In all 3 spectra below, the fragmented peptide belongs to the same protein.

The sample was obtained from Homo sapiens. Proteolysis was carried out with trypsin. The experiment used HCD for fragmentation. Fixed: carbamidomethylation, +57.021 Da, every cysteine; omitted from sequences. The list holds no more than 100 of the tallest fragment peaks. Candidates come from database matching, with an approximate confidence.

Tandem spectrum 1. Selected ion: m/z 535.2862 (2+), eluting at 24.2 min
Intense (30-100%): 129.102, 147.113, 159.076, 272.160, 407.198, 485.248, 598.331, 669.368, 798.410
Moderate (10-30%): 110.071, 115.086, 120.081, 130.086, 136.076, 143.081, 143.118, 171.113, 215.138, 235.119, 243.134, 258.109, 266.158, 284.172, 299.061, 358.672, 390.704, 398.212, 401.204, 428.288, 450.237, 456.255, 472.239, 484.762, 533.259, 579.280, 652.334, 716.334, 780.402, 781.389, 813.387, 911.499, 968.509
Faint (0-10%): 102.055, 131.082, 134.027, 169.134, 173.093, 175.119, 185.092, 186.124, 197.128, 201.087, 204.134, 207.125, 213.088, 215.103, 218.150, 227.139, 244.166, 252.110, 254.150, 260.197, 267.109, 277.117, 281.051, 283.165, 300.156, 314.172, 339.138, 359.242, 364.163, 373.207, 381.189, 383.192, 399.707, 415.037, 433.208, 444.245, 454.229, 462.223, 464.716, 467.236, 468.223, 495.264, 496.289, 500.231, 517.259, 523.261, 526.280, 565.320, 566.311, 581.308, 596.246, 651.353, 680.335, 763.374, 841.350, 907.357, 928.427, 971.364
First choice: TGLEAISNHK
Est. probability: 0.99
Annotated peaks:
E immonium: 102.055
H immonium: 110.071
y(1)-H2O: 129.102
y(1)-NH3: 130.086
a(2): 131.082
int. GL-CO: 143.118
y(1): 147.113
b(2): 159.076
int. GL: 171.113
int. EA-CO: 173.093
int. EA: 201.087
int. LE-CO: 215.138
int. LE: 243.134
a(3): 244.166
int. NH: 252.110
b(3)-H2O: 254.150
b(3): 272.160
y(2): 284.172
int. GLE: 300.156
int. LEA: 314.172
a(4): 373.207
y(3)-NH3: 381.189
b(4)-H2O: 383.192
y(7)-H2O++: 390.704
y(3): 398.212
y(7)++: 399.707
b(4): 401.204
a(5): 444.245
b(5)-H2O: 454.229
y(8)++: 456.255
y(4)-H2O: 467.236
y(4)-NH3: 468.223
b(5): 472.239
y(9)++: 484.762
y(4): 485.248
parent-H2O++: 526.280
y(5)-NH3: 581.308
y(5): 598.331
y(6)-H2O: 651.353
y(6): 669.368
y(7)-H2O: 780.402
y(7)-NH3: 781.389
y(7): 798.410
y(8): 911.499
y(9): 968.509

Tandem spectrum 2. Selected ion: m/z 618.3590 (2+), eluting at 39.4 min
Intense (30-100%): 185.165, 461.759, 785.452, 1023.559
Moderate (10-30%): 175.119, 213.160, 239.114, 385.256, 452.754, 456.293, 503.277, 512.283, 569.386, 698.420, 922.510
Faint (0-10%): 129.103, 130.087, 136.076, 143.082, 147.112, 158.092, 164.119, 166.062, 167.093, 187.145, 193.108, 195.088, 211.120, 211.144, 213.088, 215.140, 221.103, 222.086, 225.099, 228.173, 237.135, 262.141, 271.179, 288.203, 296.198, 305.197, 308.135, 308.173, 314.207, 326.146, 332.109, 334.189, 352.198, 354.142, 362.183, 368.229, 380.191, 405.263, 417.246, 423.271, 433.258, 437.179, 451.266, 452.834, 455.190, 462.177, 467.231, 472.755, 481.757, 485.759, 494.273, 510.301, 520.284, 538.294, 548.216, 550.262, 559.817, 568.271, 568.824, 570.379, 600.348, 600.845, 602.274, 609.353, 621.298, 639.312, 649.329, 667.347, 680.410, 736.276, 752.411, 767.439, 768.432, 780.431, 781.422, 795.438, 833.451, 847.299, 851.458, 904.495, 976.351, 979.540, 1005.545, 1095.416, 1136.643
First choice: VLTHSELAPLR
Est. probability: 0.99
Annotated peaks:
y(1)-NH3: 158.092
y(1): 175.119
a(2): 185.165
int. LT-CO: 187.145
int. TH-CO: 211.120
int. PL: 211.144
b(2): 213.160
int. LT: 215.140
int. TH-H2O: 221.103
int. HS: 225.099
int. TH: 239.114
y(2)-NH3: 271.179
y(2): 288.203
b(3)-H2O: 296.198
int. THS-H2O: 308.135
b(3): 314.207
int. THS: 326.146
int. LTH-H2O: 334.189
int. LTH: 352.198
int. HSE: 354.142
y(3)-NH3: 368.229
y(3): 385.256
a(4): 423.271
b(4)-H2O: 433.258
b(4): 451.266
y(8)-H2O++: 452.754
int. THSE: 455.190
y(4): 456.293
y(8)++: 461.759
y(9)-H2O++: 503.277
a(5): 510.301
y(9)++: 512.283
b(5)-H2O: 520.284
b(5): 538.294
y(10)-H2O++: 559.817
y(10)++: 568.824
parent-H2O++: 609.353
b(6)-H2O: 649.329
b(6): 667.347
y(6)-H2O: 680.410
y(6): 698.420
y(7)-H2O: 767.439
y(7)-NH3: 768.432
b(7): 780.431
y(7): 785.452
b(8)-H2O: 833.451
b(8): 851.458
y(8)-H2O: 904.495
y(8): 922.510
y(9)-H2O: 1005.545
y(9): 1023.559
y(10): 1136.643

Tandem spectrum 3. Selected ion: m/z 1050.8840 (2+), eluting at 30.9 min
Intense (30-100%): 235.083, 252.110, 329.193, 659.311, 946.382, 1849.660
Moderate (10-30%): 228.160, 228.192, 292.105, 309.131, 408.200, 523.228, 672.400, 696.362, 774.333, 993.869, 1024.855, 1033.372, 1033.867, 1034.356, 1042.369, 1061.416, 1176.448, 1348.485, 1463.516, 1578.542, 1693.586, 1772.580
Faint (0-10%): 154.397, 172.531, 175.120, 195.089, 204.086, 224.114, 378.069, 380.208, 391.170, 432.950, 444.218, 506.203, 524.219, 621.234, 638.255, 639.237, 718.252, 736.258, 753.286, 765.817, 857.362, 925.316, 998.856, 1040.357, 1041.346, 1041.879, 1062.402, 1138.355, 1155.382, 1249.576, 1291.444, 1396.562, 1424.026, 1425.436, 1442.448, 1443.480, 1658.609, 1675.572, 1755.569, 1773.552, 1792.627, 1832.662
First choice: NHGVDDDGDDDGDDGGTDGPR
Est. probability: 0.99
Annotated peaks:
y(1): 175.120
int. HG: 195.089
a(2): 224.114
b(2)-NH3: 235.083
b(2): 252.110
b(3)-NH3: 292.105
b(3): 309.131
y(3): 329.193
b(4)-NH3: 391.170
b(4): 408.200
y(4): 444.218
b(5)-NH3: 506.203
b(5): 523.228
b(6)-NH3: 621.234
b(6): 638.255
y(7): 659.311
b(7)-NH3: 736.258
b(7): 753.286
y(8): 774.333
b(9): 925.316
y(10): 946.382
y(20)++: 993.869
b(10): 1040.357
parent-H2O++: 1041.879
parent-NH3++: 1042.369
y(11): 1061.416
b(11)-NH3: 1138.355
b(11): 1155.382
y(12): 1176.448
y(14): 1348.485
b(14)-NH3: 1425.436
b(14): 1442.448
y(15): 1463.516
y(16): 1578.542
y(17)-H2O: 1675.572
y(17): 1693.586
b(18)-NH3: 1755.569
b(18): 1772.580
y(18): 1792.627
y(19)-NH3: 1832.662
y(19): 1849.660

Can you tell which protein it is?
SPARC-like protein 1 (SPARCL1, Q14515).

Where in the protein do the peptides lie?
TGLEAISNHK (300-309), NHGVDDDGDDDGDDGGTDGPR (334-354), VLTHSELAPLR (607-617).

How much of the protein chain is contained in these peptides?
That is 42 of 664 residues, so 6%.